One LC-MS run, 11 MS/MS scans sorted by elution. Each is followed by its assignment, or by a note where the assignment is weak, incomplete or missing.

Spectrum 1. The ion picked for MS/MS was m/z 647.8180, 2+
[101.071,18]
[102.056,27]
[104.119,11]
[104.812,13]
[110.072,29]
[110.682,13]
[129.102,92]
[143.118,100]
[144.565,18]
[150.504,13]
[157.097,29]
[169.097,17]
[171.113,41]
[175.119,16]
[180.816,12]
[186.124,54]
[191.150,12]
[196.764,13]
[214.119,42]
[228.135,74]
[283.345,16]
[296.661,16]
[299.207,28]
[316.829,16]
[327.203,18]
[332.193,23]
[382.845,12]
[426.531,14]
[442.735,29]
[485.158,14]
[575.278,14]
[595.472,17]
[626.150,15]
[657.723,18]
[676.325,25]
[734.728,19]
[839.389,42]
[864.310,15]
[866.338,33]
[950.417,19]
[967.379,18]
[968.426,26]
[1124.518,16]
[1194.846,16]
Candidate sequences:
* AVGVEYTQN(+0.98)GQK [0.95]
Mods: deamidation on N9 | Error: +1.0 ppm | Source protein: Choline dehydrogenase (chdh, A0A8P4KQV1) | Protein positions: 302-313 | Precursor neutral mass: 1293.621 Da
Peak annotations:
101.071,imm Q
102.056,imm E
129.102,y1-H2O
143.118,a2
171.113,b2
228.135,b3
299.207,a4
327.203,b4
332.193,y3
575.278,y5
676.325,y6
839.389,y7
950.417,y8-H2O
968.426,y8
1124.518,y10

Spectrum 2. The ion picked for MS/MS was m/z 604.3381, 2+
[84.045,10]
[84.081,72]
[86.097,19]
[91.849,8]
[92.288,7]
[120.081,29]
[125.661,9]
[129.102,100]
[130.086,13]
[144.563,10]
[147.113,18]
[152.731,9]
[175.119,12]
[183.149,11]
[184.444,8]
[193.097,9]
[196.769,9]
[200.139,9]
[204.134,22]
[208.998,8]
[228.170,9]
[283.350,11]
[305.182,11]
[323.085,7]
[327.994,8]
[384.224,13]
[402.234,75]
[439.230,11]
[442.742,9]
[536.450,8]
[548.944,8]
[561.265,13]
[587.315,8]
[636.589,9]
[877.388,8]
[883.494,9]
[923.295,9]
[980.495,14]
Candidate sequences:
* KVSFTGSVPTGK [0.90]
Mods: none | Error: +0.7 ppm | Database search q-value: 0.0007 | Precursor neutral mass: 1206.662 Da
Peak annotations:
84.081,imm K-NH3
120.081,imm F
129.102,y1-H2O
130.086,y1-NH3
147.113,y1
204.134,y2
228.170,b2
305.182,y3
384.224,y4-H2O
402.234,y4
980.495,y10

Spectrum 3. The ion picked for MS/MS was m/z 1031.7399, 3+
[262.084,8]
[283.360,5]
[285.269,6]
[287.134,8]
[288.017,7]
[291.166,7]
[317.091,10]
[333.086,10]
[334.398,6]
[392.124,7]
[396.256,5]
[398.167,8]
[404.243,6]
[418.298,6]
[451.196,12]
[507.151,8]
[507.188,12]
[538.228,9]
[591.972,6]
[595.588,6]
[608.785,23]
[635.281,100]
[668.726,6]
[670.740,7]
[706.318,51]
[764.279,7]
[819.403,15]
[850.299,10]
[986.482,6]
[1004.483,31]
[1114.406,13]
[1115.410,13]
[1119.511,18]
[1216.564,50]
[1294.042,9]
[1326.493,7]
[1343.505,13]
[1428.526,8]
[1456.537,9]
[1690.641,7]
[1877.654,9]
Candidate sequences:
* SSC(+57.02)GDGFC(+57.02)SRPNMC(+57.02)TC(+57.02)PN(+0.98)GQIAPSC(+57.02)GSK [0.90]
Mods: carbamidomethylation on C3, carbamidomethylation on C8, carbamidomethylation on C14, carbamidomethylation on C16, deamidation on N18 and carbamidomethylation on C25 | Error: +0.2 ppm | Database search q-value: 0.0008 | Source protein: Fibrillin-1 (fbn1, A0A8P4KN02) | Protein positions: 96-123 | Precursor neutral mass: 3092.198 Da
Peak annotations:
262.084,internal C(+57.02)T
291.166,y3
317.091,b3-H2O
333.086,internal C(+57.02)GD
392.124,b4
398.167,internal PN(+0.98)GQ
451.196,y4
507.151,b5
538.228,y5
608.785,y12^2+
635.281,y6
706.318,y7
819.403,y8
986.482,y10-H2O
1004.483,y10
1114.406,b10
1115.410,b10 isotope
1119.511,y11
1216.564,y12
1294.042,y23^2+
1456.537,b13
1877.654,b16

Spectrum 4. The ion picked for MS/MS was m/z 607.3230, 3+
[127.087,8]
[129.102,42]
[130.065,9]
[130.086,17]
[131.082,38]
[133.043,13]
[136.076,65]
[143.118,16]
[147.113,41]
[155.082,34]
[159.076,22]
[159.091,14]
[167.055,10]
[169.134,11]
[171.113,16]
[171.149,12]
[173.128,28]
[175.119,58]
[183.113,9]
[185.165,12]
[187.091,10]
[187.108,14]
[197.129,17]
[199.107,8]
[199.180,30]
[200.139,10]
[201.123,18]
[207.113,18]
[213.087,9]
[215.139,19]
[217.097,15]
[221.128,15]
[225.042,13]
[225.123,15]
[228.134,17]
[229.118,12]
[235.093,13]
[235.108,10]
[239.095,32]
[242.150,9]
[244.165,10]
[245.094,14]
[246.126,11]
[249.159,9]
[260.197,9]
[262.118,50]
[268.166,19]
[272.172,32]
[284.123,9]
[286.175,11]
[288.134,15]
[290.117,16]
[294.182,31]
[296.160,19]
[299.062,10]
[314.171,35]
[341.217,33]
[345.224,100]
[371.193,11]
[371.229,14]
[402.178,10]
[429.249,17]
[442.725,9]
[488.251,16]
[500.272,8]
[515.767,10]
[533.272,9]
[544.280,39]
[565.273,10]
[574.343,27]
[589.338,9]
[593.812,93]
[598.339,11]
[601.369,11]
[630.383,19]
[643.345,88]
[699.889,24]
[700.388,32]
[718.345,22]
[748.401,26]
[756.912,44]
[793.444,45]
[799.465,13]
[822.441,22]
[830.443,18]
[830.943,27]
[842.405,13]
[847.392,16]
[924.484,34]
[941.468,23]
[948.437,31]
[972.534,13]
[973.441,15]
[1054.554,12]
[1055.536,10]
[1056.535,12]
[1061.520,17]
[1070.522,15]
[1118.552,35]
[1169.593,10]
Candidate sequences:
* GTFNLVVGGVREEDLGR with an M+2 precursor [0.99]
Mods: none | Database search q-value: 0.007 | Source protein: Myosin light chain kinase, smooth muscle (A0A8P4KKQ7) | Protein positions: 85-101 | Precursor neutral mass: 1818.947 Da (M+2 peak)
Peak annotations:
131.082,a2
159.076,b2
175.119,y1
288.134,b3-H2O
345.224,y3
402.178,b4-H2O
515.767,y9^2+
533.272,b5
544.280,y10^2+
593.812,y11^2+
643.345,y12^2+
699.889,y13^2+
700.388,y13^2+ isotope
748.401,y14-NH3^2+
756.912,y14^2+
830.443,y15^2+
830.943,y15^2+ isotope
1070.522,y10-NH3
1169.593,y11-NH3

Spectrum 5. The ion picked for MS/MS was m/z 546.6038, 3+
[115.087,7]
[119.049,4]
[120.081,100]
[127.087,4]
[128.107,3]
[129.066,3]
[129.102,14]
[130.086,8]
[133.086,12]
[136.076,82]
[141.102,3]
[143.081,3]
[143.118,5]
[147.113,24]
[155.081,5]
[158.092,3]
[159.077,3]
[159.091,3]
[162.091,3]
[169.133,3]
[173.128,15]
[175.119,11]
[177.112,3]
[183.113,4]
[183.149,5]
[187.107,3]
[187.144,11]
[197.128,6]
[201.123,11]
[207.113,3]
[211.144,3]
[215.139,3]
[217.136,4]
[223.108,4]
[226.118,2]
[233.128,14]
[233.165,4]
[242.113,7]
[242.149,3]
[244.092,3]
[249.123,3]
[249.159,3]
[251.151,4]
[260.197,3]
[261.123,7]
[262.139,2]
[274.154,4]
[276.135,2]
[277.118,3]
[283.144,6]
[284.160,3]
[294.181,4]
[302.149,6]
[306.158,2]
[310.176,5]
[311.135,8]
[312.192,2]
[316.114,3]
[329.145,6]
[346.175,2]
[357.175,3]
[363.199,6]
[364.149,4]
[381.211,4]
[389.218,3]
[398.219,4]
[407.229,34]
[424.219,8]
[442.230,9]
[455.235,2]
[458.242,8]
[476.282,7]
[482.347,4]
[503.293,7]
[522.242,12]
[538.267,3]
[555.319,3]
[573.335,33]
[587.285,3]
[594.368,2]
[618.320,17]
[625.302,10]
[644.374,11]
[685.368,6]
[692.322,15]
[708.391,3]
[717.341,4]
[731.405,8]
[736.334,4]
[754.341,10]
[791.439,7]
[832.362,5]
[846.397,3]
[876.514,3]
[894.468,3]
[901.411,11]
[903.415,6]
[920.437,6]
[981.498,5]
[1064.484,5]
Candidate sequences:
* ISATSIYFESMPYK with an M+1 precursor [0.99]
Mods: none | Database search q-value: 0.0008 | Precursor neutral mass: 1636.790 Da (M+1 peak)
Peak annotations:
120.081,imm F
129.102,y1-H2O
130.086,y1-NH3
136.076,imm Y
147.113,y1
159.077,internal SA
173.128,a2
183.113,b2-H2O
201.123,b2
249.123,internal FE-CO
261.123,y4-NH3^2+
277.118,internal FE
310.176,y2
364.149,internal FES
389.218,y3-H2O
407.229,y3
442.230,b5-H2O
538.267,y4
555.319,b6-H2O
625.302,y5
736.334,y6-H2O
754.341,y6
901.411,y7
1064.484,y8

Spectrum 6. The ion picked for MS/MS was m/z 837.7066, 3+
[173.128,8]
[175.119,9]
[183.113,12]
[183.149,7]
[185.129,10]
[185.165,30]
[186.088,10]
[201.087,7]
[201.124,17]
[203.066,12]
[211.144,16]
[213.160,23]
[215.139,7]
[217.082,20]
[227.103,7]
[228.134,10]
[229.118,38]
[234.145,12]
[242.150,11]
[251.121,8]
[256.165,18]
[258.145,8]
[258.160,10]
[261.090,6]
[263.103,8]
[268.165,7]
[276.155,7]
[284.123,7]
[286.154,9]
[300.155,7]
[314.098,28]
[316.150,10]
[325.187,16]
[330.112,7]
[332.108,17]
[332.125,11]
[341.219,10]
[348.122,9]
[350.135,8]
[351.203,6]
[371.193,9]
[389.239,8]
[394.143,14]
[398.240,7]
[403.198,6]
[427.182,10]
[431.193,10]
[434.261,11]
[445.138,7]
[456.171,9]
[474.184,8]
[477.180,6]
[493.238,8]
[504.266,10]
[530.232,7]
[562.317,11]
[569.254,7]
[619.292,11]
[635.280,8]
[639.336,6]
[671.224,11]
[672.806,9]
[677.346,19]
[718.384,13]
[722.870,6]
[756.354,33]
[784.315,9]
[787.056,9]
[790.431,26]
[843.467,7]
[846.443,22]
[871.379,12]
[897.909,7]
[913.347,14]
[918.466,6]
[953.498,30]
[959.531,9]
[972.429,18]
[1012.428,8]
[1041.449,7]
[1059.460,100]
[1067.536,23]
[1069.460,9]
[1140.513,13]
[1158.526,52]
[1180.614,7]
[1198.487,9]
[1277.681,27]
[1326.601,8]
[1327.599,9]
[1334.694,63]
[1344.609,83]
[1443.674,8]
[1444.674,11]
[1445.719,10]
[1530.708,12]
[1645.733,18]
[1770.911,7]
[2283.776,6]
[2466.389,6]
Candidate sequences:
* AALDSEMFDSVWVSTDHDDIEK with an M+1 precursor [0.99]
Mods: none | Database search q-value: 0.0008 | Source protein: N-acylneuraminate cytidylyltransferase (A0A8C4HC24) | Protein positions: 66-87 | Precursor neutral mass: 2510.098 Da (M+1 peak)
Peak annotations:
256.165,b3
258.145,y2-H2O
276.155,y2
300.155,internal ALD
314.098,internal DSE-H2O
316.150,internal LDS
330.112,internal SEM-H2O
332.108,internal DSE
332.125,internal FDS-H2O
348.122,internal SEM
350.135,internal FDS
371.193,b4
389.239,y3
394.143,internal MFD
504.266,y4
530.232,y9^2+
569.254,b6-H2O
619.292,y5
672.806,y11^2+
756.354,y6
871.379,y7
972.429,y8
1041.449,y9-H2O
1059.460,y9
1140.513,y10-H2O
1158.526,y10
1326.601,y11-H2O
1327.599,y11-H2O isotope
1344.609,y11
1443.674,y12
1444.674,y12 isotope
1530.708,y13
1645.733,y14

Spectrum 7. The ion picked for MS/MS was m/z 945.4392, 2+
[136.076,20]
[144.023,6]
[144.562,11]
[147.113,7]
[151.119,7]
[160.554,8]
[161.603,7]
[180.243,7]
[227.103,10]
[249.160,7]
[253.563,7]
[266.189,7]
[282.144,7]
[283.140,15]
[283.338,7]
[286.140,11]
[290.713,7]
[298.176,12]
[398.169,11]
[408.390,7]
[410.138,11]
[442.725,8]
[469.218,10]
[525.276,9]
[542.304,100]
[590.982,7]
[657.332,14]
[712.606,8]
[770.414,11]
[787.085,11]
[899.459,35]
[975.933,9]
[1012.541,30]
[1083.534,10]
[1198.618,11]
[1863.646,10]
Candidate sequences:
* MYDPANWLEIDPVNGR [0.90]
Mods: none | Error: -7.4 ppm | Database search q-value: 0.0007 | Source protein: Cadherin 2, type 1, N-cadherin (neuronal) (LOC127350795, A0A8C4F3W2) | Protein positions: 551-566 | Precursor neutral mass: 1888.864 Da
Peak annotations:
136.076,imm Y
283.140,internal PAN
398.169,internal DPAN
410.138,b3
469.218,internal PANW
525.276,y5-NH3
542.304,y5
657.332,y6
770.414,y7
899.459,y8
1012.541,y9
1198.618,y10

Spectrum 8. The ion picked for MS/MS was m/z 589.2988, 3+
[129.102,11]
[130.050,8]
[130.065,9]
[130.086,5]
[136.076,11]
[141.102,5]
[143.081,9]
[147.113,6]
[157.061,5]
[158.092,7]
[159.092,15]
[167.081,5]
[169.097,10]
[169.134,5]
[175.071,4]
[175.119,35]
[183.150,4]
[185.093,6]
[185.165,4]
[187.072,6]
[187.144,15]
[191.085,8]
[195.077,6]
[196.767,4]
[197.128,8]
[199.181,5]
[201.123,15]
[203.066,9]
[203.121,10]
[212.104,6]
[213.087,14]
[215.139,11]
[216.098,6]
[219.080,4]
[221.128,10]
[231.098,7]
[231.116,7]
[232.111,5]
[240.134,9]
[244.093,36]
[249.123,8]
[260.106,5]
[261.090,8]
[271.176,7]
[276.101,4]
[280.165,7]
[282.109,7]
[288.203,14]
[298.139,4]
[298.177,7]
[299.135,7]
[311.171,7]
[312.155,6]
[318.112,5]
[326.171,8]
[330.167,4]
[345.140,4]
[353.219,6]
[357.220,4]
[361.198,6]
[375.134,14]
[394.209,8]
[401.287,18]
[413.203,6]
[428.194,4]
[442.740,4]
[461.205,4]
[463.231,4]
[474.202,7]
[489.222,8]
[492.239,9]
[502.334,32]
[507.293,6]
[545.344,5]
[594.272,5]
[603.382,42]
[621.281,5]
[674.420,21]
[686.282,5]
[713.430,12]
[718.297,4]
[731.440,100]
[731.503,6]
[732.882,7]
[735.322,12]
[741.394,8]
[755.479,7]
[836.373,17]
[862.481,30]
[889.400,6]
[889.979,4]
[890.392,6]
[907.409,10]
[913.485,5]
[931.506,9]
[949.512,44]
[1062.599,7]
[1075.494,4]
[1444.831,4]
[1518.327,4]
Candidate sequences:
* NPVTIFSVATNEMWR with an M+1 precursor [0.99]
Mods: none | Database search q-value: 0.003 | Source protein: Single-stranded DNA binding protein 1 (ssbp1, A0A8P4K669) | Protein positions: 51-65 | Precursor neutral mass: 1764.875 Da (M+1 peak)
Peak annotations:
158.092,y1-NH3
159.092,imm W
175.119,y1
195.077,b2-NH3
212.104,b2
311.171,b3
361.198,y2
394.209,b4-H2O
492.239,y3
507.293,b5-H2O
621.281,y4
718.297,y5-NH3
735.322,y5
741.394,b7-H2O
836.373,y6
889.400,y7-H2O
907.409,y7
1075.494,y9-H2O

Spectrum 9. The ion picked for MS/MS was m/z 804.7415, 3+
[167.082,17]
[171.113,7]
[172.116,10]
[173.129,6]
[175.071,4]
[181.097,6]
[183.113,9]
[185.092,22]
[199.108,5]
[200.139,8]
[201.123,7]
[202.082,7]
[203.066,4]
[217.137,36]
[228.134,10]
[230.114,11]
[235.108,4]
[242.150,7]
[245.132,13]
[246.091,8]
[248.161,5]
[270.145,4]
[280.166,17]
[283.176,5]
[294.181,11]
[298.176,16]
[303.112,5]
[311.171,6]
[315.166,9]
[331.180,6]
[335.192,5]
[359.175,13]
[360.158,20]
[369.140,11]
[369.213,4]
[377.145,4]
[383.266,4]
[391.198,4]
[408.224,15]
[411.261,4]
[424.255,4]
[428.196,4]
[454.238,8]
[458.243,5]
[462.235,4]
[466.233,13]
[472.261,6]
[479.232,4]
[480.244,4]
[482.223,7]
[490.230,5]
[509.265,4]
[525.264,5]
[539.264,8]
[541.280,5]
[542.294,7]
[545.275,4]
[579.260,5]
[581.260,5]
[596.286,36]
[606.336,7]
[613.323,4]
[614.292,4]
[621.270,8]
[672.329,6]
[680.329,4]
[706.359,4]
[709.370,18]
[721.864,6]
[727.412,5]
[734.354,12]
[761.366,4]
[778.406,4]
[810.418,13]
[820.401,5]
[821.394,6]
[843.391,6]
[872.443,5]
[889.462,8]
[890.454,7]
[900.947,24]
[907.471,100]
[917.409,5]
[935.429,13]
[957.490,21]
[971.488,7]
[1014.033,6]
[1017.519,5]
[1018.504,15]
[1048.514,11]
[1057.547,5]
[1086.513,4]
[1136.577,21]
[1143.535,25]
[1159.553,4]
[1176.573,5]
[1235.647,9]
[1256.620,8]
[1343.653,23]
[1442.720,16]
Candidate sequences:
* MLDFGGLSNLQVTQPTIGMNFK with an M+1 precursor [0.99]
Mods: none | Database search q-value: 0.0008 | Source protein: Small ribosomal subunit protein eS17 (LOC127351145, A0A8C4I140) | Protein positions: 110-131 | Precursor neutral mass: 2411.203 Da (M+1 peak)
Peak annotations:
171.113,internal GL
173.129,internal LS-CO
181.097,internal PT-H2O
183.113,internal LS-H2O
199.108,internal PT
200.139,internal NL-CO
201.123,internal LS
202.082,internal SN
217.137,a2
228.134,internal NL
230.114,internal TQ
242.150,internal LQ
245.132,b2
246.091,internal MN
294.181,y2
303.112,internal GMN
315.166,internal LSN
360.158,b3
369.213,internal PTIG
377.145,internal DFGG
391.198,y3-NH3
408.224,y3
454.238,y8^2+
509.265,y9-H2O^2+
539.264,y4
579.260,y5-NH3
596.286,y5
614.292,internal PTIGMN
621.270,b6
706.359,a7
709.370,y6
734.354,b7
810.418,y7
821.394,b8
889.462,y8-H2O
907.471,y8
935.429,b9
1017.519,y9-H2O
1018.504,y9-NH3
1048.514,b10
1136.577,y10
1159.553,b11-NH3
1176.573,b11
1235.647,y11

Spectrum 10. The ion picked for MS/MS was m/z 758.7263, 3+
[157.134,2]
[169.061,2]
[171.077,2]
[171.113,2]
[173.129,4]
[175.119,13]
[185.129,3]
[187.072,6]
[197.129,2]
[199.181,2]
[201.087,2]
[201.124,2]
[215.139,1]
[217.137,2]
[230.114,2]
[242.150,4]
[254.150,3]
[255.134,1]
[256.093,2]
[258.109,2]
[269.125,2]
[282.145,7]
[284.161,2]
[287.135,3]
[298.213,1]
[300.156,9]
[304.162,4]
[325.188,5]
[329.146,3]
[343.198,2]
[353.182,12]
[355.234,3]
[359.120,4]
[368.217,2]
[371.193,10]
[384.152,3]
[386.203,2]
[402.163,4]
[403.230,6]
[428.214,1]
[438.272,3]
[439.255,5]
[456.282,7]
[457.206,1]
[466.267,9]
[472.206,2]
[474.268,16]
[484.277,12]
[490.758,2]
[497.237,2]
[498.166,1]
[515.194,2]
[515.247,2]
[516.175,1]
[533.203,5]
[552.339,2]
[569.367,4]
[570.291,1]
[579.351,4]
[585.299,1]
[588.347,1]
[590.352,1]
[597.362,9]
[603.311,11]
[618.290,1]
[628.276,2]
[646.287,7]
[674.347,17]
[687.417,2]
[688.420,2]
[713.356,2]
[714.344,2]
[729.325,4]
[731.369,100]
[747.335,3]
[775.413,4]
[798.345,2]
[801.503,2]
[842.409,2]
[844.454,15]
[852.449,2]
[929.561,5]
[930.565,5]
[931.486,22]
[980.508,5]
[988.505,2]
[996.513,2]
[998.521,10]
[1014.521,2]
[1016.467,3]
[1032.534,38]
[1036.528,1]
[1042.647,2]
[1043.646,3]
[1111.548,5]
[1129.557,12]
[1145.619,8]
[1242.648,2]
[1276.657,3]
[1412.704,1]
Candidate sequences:
* EGLALIN(+0.98)GTQMITSLGAEAVER [0.95]
Mods: deamidation on N7 | Error: -0.1 ppm | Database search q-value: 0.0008 | Source protein: Histidine ammonia-lyase (hal, A0A8C4IDN4) | Protein positions: 293-314 | Precursor neutral mass: 2273.157 Da
Peak annotations:
157.134,internal LA-CO
169.061,b2-H2O
171.113,internal GL
173.129,internal SL-CO
175.119,y1
185.129,internal LA
187.072,b2
197.129,internal IT-H2O
201.087,internal AE
201.124,internal SL
215.139,internal IT
230.114,internal TQ
242.150,internal GLA
258.109,internal GAE
282.145,b3-H2O
287.135,y2-NH3
298.213,internal LAL
300.156,b3
304.162,y2
329.146,internal GAEA
343.198,a4
353.182,b4-H2O
355.234,internal GLAL
371.193,b4
386.203,y3-NH3
402.163,internal N(+0.98)GTQ
403.230,y3
456.282,a5
466.267,b5-H2O
474.268,y4
484.277,b5
569.367,a6
579.351,b6-H2O
585.299,y5-H2O
597.362,b6
603.311,y5
674.347,y6
713.356,y7-H2O
714.344,y7-NH3
731.369,y7
844.454,y8
852.449,b9-H2O
931.486,y9
980.508,b10-H2O
998.521,b10
1014.521,y10-H2O
1032.534,y10
1111.548,b11-H2O
1129.557,b11
1145.619,y11
1242.648,b12
1276.657,y12
1412.704,b14-H2O

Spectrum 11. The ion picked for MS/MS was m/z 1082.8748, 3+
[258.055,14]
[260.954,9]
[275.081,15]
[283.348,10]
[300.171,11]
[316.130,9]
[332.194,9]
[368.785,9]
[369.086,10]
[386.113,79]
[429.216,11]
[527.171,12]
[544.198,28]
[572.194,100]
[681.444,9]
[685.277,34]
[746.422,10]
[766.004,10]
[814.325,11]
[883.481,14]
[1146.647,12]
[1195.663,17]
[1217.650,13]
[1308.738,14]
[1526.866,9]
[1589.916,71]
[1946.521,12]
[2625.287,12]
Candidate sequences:
* C(+57.02)NQ(-17.03)WLEWEATDLQPALLQALHMAVLQGK [0.30]
* C(+57.02)N(-17.03)QWLEWEATDLQPALLQALHMAVLQGK [0.05]
* none of these [0.65]
The site of the modification is ambiguous.
Precursor neutral mass: 3245.603 Da
Peak annotations for the first candidate:
258.055,b2-NH3
275.081,b2
300.171,internal WL
316.130,internal EW
332.194,y3
369.086,b3-NH3
386.113,b3
429.216,internal WLE
544.198,a4
572.194,b4
685.277,b5
746.422,y7
814.325,b6
883.481,y8
1195.663,y11
1308.738,y12
1589.916,y15

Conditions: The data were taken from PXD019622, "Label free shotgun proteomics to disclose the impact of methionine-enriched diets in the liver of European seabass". Species sampled: Dicentrarchus labrax. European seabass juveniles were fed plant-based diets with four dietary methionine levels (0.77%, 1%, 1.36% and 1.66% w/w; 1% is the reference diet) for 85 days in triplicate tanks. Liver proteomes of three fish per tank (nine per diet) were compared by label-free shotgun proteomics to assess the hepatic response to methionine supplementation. Proteins were subjected to digestion with trypsin. Mass spectrometer used: Q Exactive.